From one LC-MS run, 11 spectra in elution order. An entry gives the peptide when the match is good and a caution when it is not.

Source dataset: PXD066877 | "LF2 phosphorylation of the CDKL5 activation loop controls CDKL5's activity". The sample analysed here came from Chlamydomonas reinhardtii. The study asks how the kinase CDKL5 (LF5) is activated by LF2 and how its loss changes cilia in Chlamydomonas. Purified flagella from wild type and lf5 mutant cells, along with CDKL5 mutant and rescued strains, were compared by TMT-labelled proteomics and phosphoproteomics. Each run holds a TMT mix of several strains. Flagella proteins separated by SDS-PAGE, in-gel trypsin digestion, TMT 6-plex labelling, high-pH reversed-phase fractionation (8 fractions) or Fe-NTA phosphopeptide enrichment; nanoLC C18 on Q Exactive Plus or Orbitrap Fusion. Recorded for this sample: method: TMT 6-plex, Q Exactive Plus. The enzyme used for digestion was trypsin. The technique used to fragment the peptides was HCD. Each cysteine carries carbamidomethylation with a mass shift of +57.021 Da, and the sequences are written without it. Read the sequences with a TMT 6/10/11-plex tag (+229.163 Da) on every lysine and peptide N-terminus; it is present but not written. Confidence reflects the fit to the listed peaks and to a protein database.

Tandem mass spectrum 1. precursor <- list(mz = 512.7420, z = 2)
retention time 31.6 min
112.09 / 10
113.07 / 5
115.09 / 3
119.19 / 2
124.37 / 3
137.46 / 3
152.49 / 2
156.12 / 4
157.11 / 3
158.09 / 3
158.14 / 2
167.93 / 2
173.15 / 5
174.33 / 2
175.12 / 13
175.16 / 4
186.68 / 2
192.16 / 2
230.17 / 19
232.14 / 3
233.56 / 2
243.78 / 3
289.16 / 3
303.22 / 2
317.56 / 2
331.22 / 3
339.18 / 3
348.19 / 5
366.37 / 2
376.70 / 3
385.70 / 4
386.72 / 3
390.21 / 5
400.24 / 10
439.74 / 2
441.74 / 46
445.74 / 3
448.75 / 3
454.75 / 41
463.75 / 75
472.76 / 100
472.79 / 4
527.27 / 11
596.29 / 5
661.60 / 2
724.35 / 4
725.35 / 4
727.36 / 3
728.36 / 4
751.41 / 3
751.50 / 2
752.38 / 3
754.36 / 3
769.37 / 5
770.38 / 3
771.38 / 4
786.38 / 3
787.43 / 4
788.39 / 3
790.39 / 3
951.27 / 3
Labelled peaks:
175.12  y(1) +R
232.14  y(2) +G
289.16  y(3) +G
390.21  y(4) +T
527.27  y(5) +H
331.22  b(1) +T
157.11  y(1)-H2O
158.09  y(1)-NH3
596.29  y(6)-H3PO4
400.24  b(2)-H3PO4
348.19  b(5)-H3PO4²⁺
376.70  b(6)-H3PO4²⁺
303.22  a(1)
463.75  precursor-H3PO4²⁺
112.09  imm R-NH3
230.17  cleaved tag
Best candidate: TS(ph)HTGGR
Match probability: 0.99
PTMs: phosphorylation on S2
Theoretical neutral mass: 1023.4702 Da
Error: -0.7 ppm
Matched intensity: 36%
Cleavages seen: 6 of 6
Measured neutral mass: 1023.469 Da
Order not shown by the fragments: none

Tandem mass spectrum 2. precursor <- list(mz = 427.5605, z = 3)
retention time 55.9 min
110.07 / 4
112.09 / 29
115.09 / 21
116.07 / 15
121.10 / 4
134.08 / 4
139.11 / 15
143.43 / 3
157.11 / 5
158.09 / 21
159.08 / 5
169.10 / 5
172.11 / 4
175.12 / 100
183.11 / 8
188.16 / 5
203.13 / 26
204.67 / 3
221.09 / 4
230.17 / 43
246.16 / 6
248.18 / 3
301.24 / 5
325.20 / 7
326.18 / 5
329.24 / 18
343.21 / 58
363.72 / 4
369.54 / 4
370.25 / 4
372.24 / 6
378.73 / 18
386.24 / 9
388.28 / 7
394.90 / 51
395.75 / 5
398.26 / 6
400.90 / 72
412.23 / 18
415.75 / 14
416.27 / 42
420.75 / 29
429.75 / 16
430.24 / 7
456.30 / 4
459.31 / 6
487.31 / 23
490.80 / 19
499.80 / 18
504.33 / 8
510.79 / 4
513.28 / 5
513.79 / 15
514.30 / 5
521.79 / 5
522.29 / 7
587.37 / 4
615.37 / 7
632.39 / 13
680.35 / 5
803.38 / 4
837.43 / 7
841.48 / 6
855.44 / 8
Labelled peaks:
175.12  y(1) +R
246.16  y(2) +A
343.21  y(3) +P
172.11  y(3)²⁺
329.24  b(1) +V
416.27  b(2) +S
487.31  b(3) +A
615.37  b(4) +Q
386.24  b(5)²⁺ +R
157.11  y(1)-H2O
158.09  y(1)-NH3
325.20  y(3)-H2O
326.18  y(3)-NH3
412.23  y(4)-H3PO4
398.26  b(2)-H2O
420.75  b(6)-H3PO4²⁺
301.24  a(1)
388.28  a(2)
459.31  a(3)
587.37  a(4)
394.90  precursor-H3PO4³⁺
159.08  internal SA
169.10  internal PA
112.09  imm R-NH3
230.17  cleaved tag
Best candidate: VSAQRS(ph)PAR
Match probability: 0.99
PTMs: phosphorylation on S6
Theoretical neutral mass: 1279.6601 Da
Error: -0.3 ppm
Matched intensity: 56%
Cleavages seen: 8 of 8
Measured neutral mass: 1279.660 Da
Order not shown by the fragments: none

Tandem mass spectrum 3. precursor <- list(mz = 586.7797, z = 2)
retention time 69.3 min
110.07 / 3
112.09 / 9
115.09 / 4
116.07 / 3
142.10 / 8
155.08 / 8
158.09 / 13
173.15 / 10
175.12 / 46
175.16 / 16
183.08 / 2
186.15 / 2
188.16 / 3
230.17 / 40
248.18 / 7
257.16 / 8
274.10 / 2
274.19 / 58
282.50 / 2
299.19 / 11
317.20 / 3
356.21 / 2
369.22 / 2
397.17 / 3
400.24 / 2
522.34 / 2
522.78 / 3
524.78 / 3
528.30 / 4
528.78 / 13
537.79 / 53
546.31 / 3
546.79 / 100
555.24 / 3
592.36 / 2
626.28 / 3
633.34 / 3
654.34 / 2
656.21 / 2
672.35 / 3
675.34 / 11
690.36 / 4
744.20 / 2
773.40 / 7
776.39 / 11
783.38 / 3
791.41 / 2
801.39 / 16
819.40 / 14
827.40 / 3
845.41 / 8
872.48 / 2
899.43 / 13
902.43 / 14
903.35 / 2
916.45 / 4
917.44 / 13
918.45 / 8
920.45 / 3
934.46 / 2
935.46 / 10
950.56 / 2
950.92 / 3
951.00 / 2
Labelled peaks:
175.12  y(1) +R
274.19  y(2) +V
675.34  y(7)
776.39  y(8) +T
397.17  b(1) +S(ph)
555.24  b(3) +TG
626.28  b(4) +A
158.09  y(1)-NH3
257.16  y(2)-NH3
400.24  b(2)-H3PO4
528.30  b(4)-H3PO4
672.35  b(6)-H3PO4
801.39  b(7)-H3PO4
537.79  precursor-H3PO4²⁺
274.10  internal SGE
112.09  imm R-NH3
230.17  cleaved tag
Best candidate: S(ph)TGASGEVR
Match probability: 0.98
PTMs: phosphorylation on S1
Theoretical neutral mass: 1171.5437 Da
Error: +1.0 ppm
Matched intensity: 45%
Cleavages seen: 6 of 8
Measured neutral mass: 1171.545 Da
Order not shown by the fragments: S5-E7

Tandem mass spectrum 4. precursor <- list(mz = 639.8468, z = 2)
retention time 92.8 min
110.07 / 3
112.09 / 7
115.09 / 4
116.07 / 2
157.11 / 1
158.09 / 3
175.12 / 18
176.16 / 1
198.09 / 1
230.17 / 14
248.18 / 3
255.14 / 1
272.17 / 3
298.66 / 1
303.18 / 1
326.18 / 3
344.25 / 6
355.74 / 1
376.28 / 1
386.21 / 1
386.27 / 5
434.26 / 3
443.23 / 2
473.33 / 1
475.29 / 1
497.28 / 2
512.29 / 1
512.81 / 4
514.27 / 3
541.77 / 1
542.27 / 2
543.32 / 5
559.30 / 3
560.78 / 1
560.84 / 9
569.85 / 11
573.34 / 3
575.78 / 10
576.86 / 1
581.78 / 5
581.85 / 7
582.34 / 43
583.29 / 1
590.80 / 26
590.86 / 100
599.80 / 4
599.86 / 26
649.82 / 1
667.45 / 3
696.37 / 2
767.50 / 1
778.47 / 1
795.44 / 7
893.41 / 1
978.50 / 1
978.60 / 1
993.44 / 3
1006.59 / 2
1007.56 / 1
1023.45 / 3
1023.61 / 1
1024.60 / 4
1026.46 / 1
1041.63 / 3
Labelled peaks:
175.12  y(1) +R
386.21  y(4) +PGG
443.23  y(5) +G
514.27  y(6) +A
386.27  b(1) +R
157.11  y(1)-H2O
158.09  y(1)-NH3
583.29  y(7)-H3PO4
696.37  y(8)-H3PO4
795.44  y(9)-H3PO4
667.45  b(4)-H3PO4
475.29  b(8)-H3PO4²⁺
1006.59  b(9)-H3PO4
590.86  precursor-H3PO4²⁺
112.09  imm R-NH3
230.17  cleaved tag
Best candidate: RVLS(ph)AGPGGR
Match probability: 0.99
PTMs: phosphorylation on S4
Theoretical neutral mass: 1277.6808 Da
Error: -1.4 ppm
Matched intensity: 43%
Cleavages seen: 5 of 9
Measured neutral mass: 1277.679 Da
Order not shown by the fragments: V2-S4, P7-G9

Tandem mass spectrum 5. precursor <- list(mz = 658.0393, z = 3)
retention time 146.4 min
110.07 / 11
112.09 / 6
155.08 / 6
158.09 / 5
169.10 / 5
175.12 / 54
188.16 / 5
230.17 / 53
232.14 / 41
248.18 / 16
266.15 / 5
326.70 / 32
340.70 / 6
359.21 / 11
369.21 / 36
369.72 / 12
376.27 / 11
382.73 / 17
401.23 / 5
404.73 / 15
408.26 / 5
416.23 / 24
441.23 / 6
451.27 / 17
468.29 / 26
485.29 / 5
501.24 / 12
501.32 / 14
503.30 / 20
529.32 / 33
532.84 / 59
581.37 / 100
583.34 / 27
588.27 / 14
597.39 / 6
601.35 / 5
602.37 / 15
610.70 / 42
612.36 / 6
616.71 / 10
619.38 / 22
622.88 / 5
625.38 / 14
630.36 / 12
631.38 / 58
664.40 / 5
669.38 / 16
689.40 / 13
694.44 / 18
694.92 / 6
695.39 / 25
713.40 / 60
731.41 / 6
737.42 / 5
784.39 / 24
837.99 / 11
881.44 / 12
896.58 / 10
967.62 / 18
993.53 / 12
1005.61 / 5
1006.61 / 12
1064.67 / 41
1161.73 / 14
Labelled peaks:
175.12  y(1) +R
468.29  y(4) +PPV
896.58  y(6) +AK
967.62  y(7) +A
1064.67  y(8) +P
532.84  y(8)²⁺
1161.73  y(9) +P
581.37  y(9)²⁺
359.21  b(1) +E
416.23  b(2) +G
529.32  b(3) +L
630.36  b(4) +T
158.09  y(1)-NH3
451.27  y(4)-NH3
622.88  y(10)-H3PO4²⁺
612.36  b(4)-H2O
713.40  b(5)-H3PO4
501.32  a(3)
602.37  a(4)
625.38  precursor-H3PO4³⁺
169.10  internal PA
266.15  internal PPA
597.39  internal PAAK
694.44  internal PPAAK
112.09  imm R-NH3
230.17  cleaved tag
Best candidate: EGLTT(ph)PPAAKPPVR
Match probability: 0.99
PTMs: phosphorylation on T5
Theoretical neutral mass: 1971.0960 Da
Error: +0.0 ppm
Matched intensity: 52%
Cleavages seen: 10 of 13
Measured neutral mass: 1971.096 Da
Order not shown by the fragments: A9-K10, P11-V13

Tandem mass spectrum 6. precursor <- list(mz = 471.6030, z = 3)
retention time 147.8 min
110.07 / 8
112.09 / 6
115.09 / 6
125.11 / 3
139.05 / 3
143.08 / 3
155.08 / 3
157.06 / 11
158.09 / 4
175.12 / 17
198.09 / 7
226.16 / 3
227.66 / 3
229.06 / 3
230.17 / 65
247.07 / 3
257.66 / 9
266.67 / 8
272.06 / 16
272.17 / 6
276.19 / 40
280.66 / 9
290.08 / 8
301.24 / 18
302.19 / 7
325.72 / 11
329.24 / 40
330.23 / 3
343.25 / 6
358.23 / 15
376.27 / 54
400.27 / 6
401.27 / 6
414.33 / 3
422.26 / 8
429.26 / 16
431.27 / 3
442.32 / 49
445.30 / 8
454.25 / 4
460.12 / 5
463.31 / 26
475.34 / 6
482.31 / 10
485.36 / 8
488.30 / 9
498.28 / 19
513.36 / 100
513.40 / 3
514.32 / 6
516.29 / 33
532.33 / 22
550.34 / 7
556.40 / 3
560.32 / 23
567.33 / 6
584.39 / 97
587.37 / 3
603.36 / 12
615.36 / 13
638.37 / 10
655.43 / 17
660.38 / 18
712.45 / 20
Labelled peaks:
376.27  y(1) +K
463.31  y(2) +S
329.24  b(1) +V
442.32  b(2) +L
513.36  b(3) +A
584.39  b(4) +A
655.43  b(5) +A
712.45  b(6) +G
445.30  y(2)-H2O
532.33  y(3)-H3PO4
266.67  y(3)-H3PO4²⁺
603.36  y(4)-H3PO4
302.19  y(4)-H3PO4²⁺
660.38  y(5)-H3PO4
301.24  a(1)
414.33  a(2)
485.36  a(3)
556.40  a(4)
115.09  internal AA-CO
143.08  internal AA
230.17  cleaved tag
Best candidate: VLAAAGAS(ph)SK
Match probability: 0.95
PTMs: phosphorylation on S8
Theoretical neutral mass: 1411.7842 Da
Error: +2.1 ppm
Matched intensity: 60%
Cleavages seen: 8 of 9
Measured neutral mass: 1411.787 Da
Order not shown by the fragments: A7-S8

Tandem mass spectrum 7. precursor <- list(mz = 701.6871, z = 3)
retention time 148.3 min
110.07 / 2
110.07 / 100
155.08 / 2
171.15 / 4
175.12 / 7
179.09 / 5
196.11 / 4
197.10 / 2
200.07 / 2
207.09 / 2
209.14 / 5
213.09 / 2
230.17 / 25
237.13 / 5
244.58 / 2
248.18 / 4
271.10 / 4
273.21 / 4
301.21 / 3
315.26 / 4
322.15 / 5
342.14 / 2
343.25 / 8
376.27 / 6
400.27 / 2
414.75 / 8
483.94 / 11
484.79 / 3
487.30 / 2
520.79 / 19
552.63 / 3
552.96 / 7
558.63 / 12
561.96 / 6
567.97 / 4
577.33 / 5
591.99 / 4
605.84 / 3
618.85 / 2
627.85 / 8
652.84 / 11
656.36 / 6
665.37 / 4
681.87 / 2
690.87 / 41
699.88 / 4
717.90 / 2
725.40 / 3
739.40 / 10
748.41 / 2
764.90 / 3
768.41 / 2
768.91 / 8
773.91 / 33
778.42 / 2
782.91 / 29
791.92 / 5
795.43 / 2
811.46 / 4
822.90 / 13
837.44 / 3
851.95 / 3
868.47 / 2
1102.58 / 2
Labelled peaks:
343.25  b(1) +I
400.27  b(2) +G
487.30  b(3) +S
414.75  b(7)²⁺
520.79  b(9)²⁺ +PD
577.33  b(10)²⁺ +I
627.85  b(11)²⁺ +T
656.36  b(12)²⁺ +G
811.46  b(7)-NH3
618.85  b(11)-H2O²⁺
690.87  b(13)-H3PO4²⁺
739.40  b(14)-H3PO4²⁺
782.91  b(15)-H3PO4²⁺
822.90  b(15)-H2O²⁺
315.26  a(1)
209.14  internal HV-CO
213.09  internal PD
237.13  internal HV
322.15  internal PSH
110.07  imm H
230.17  cleaved tag
Best candidate: IGSAGGRPDITGS(ph)PSHVVS
Match probability: 0.70
Lower-ranked matches: IGSAGGRPDITGSPS(ph)HVVS (prob. 0.25)
Measured neutral mass: 2102.039 Da

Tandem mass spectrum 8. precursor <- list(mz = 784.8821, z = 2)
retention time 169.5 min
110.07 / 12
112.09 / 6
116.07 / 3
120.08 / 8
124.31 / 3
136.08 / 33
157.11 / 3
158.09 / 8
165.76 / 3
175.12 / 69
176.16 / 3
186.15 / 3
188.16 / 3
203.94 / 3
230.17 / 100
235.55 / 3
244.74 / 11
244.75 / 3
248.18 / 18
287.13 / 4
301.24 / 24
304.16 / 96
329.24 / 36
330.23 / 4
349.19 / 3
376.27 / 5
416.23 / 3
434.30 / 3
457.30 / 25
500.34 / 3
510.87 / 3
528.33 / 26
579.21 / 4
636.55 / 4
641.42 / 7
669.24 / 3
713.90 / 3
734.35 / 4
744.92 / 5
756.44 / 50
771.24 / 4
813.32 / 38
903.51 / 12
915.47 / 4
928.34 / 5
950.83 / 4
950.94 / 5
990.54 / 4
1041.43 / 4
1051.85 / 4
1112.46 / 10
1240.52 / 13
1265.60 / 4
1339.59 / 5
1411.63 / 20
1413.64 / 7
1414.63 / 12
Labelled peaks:
175.12  y(1) +R
304.16  y(2) +E
579.21  y(4) +CD
813.32  y(6) +FS
928.34  y(7) +D
1041.43  y(8) +L
1112.46  y(9) +A
1240.52  y(10) +Q
329.24  b(1) +V
457.30  b(2) +Q
528.33  b(3) +A
641.42  b(4) +L
756.44  b(5) +D
903.51  b(6) +F
990.54  b(7) +S
1265.60  b(9) +CD
157.11  y(1)-H2O
158.09  y(1)-NH3
287.13  y(2)-NH3
301.24  a(1)
500.34  a(3)
112.09  imm R-NH3
120.08  imm F
230.17  cleaved tag
Best candidate: VQALDFSCDER
Match probability: 0.99
PTMs: only the fixed ones
Theoretical neutral mass: 1567.7503 Da
Error: -0.4 ppm
Matched intensity: 73%
Cleavages seen: 9 of 10
Measured neutral mass: 1567.750 Da
Order not shown by the fragments: C8-D9

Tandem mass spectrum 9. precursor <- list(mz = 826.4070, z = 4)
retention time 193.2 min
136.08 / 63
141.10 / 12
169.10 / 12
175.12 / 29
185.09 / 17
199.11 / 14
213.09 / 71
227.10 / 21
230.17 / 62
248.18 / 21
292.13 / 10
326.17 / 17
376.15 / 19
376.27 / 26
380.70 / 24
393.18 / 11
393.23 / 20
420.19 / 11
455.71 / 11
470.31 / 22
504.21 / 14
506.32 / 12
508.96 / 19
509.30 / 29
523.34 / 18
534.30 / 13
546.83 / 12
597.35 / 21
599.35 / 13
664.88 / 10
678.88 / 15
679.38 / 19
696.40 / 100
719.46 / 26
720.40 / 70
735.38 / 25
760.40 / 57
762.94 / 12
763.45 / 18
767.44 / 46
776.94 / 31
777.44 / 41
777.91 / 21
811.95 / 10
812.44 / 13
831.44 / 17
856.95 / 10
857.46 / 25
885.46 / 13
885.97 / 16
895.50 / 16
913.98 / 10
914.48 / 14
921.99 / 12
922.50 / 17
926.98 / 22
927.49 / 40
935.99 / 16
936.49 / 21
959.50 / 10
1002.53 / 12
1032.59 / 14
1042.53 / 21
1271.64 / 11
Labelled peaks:
175.12  y(1) +R
534.30  y(4) +VIM(ox)
760.40  y(6) +PE
380.70  y(6)²⁺
831.44  y(7) +A
959.50  y(8) +Q
393.23  b(1) +Y
506.32  b(2) +I
735.38  b(5) +GGD
546.83  b(6)²⁺ +K
597.35  b(7)²⁺ +T
678.88  b(8)²⁺ +Y
470.31  y(4)-CH4SO
599.35  y(5)-CH4SO
696.40  y(6)-CH4SO
767.44  y(7)-CH4SO
895.50  y(8)-CH4SO
720.40  b(9)-H3PO4²⁺
776.94  b(10)-H3PO4²⁺
856.95  b(11)-H3PO4²⁺
885.46  b(12)-H3PO4²⁺
935.99  b(13)-H3PO4²⁺
1271.64  b(19)-H3PO4²⁺
326.17  internal PEV
376.15  internal PDY
504.21  internal PDYQ
136.08  imm Y
230.17  cleaved tag
679.38  b(8)²⁺+i
777.44  b(10)-H3PO4²⁺+i
885.97  b(12)-H3PO4²⁺+i
936.49  b(13)-H3PO4²⁺+i
Best candidate: YIGGDKTYT(ph)ICGTPDYQAPEVIM(ox)R
Match probability: 0.95
PTMs: phosphorylation on T9 and oxidation on M23
Theoretical neutral mass: 3301.5806 Da
Error: +5.5 ppm
Matched intensity: 59%
Cleavages seen: 11 of 23
Measured neutral mass: 3301.599 Da
Order not shown by the fragments: G3-D5, T9-Y16, P19-E20, V21-M23

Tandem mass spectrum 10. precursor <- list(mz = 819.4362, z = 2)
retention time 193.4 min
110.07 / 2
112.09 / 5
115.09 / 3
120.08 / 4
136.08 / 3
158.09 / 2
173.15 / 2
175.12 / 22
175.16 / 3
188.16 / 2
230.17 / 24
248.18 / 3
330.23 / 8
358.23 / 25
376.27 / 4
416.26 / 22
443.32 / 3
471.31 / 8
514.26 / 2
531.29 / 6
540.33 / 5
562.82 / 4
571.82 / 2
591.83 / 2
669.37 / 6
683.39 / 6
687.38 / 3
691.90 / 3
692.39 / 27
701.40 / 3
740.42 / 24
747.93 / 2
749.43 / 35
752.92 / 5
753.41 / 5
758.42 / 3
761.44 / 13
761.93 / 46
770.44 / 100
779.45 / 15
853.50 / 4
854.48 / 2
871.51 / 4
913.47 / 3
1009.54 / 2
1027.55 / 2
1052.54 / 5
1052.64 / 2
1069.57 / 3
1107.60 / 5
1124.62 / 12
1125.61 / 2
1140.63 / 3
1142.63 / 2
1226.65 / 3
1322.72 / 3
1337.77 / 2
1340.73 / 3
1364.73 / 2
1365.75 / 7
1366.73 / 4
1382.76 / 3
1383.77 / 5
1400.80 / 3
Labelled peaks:
175.12  y(1) +R
416.26  y(3) +LQ
531.29  y(4) +D
687.38  y(5) +R
871.51  y(7) +AL
358.23  b(1) +Q
471.31  b(2) +L
158.09  y(1)-NH3
514.26  y(4)-NH3
854.48  y(7)-NH3
1069.57  y(9)-H3PO4
591.83  y(10)-H3PO4²⁺
540.33  b(3)-H3PO4
669.37  b(4)-H3PO4
853.50  b(6)-H3PO4
1124.62  b(8)-H3PO4
562.82  b(8)-H3PO4²⁺
683.39  b(10)-H3PO4²⁺
330.23  a(1)
443.32  a(2)
770.44  precursor-H3PO4²⁺
112.09  imm R-NH3
230.17  cleaved tag
Best candidate: QLS(ph)EALRDLQR
Match probability: 0.99
PTMs: phosphorylation on S3
Theoretical neutral mass: 1636.8501 Da
Error: +4.7 ppm
Matched intensity: 51%
Cleavages seen: 7 of 10
Measured neutral mass: 1636.858 Da
Order not shown by the fragments: S3-E4, A5-L6, L9-Q10

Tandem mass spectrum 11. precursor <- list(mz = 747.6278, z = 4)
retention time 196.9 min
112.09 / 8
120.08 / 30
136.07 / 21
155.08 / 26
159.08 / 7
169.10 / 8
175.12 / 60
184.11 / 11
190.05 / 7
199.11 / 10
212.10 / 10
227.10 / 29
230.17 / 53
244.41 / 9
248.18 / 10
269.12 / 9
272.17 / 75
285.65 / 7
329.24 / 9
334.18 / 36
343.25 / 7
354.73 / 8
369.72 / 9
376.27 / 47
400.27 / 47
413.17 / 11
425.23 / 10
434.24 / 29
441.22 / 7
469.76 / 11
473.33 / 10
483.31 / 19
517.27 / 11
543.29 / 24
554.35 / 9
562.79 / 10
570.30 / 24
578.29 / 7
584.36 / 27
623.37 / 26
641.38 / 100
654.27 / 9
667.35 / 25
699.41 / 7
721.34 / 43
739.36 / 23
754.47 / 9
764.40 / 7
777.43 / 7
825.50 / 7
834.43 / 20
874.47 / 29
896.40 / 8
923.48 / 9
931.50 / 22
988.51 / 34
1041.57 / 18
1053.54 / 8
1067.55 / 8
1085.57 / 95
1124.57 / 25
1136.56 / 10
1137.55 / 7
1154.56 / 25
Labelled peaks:
175.12  y(1) +R
272.17  y(2) +P
329.24  b(1) +V
400.27  b(2) +A
584.36  b(4) +PS
641.38  b(5) +G
1053.54  b(9)
1124.57  b(10) +A
1154.56  y(11)-H3PO4
623.37  b(5)-H2O
413.17  internal PEAD
112.09  imm R-NH3
120.08  imm F
230.17  cleaved tag
Best candidate: VAPSGPEADALLGATGVSAFSNHLGS(ph)PR
Match probability: 0.55
Lower-ranked matches: VAPSGPEADALLGATGVSAFS(ph)NHLGSPR (prob. 0.30)
Measured neutral mass: 2986.482 Da